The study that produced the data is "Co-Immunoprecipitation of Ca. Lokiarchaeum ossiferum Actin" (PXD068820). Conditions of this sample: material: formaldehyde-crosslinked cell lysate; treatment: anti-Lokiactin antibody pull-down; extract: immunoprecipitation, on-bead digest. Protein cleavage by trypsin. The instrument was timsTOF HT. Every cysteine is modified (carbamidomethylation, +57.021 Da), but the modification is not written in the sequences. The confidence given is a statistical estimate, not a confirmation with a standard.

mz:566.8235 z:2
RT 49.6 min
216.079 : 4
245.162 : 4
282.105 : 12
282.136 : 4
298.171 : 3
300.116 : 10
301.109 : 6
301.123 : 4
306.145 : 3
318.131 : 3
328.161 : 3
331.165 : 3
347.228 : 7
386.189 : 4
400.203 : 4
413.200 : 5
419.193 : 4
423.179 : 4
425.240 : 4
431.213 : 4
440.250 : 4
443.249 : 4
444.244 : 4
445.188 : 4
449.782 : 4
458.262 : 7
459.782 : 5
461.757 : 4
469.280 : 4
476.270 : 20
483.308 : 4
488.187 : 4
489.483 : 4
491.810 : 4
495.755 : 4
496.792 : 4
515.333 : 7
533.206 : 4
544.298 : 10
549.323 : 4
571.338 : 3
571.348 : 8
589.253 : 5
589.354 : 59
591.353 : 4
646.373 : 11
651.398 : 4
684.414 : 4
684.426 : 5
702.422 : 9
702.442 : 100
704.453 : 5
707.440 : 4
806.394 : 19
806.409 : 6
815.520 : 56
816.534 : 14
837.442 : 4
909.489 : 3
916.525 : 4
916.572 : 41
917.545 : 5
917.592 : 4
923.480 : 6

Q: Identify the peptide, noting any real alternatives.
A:
1) DTTLLIESLK [very strong, 99%]

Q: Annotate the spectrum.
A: b3-H2O at 300.116; b3 at 318.131; y3 at 347.228; b4-H2O at 413.200; b4 at 431.213; int. LIES at 443.249; y8-H2O(2+) at 449.782; y4-H2O at 458.262; y4 at 476.270; b5 at 544.298; y5-H2O at 571.348; y5 at 589.354; y6-H2O at 684.426; y6 at 702.442; y7 at 815.520; y8 at 916.572